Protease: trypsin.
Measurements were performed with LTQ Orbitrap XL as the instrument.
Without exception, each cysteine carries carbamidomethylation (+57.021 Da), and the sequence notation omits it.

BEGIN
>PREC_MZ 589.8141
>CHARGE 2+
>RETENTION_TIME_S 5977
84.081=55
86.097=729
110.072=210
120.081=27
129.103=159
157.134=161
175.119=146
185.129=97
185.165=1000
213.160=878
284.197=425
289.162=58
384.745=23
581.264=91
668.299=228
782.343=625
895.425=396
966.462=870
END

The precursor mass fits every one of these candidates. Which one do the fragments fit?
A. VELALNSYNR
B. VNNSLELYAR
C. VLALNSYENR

VLALNSYENR, choice C. Matched b and y ions by option: 2 for A, 1 for B and 9 for C.

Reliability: confident, 99%
Labelled peaks: 185.17: a(2), 213.16: b(2), 966.46: y(8), 86.10: Imm-L/I, 782.34: y(6), 284.20: b(3), 895.43: y(7), 668.30: y(5), 157.13: int LA-CO, 175.12: y(1), 185.13: int LA, 581.26: y(4), 289.16: y(2)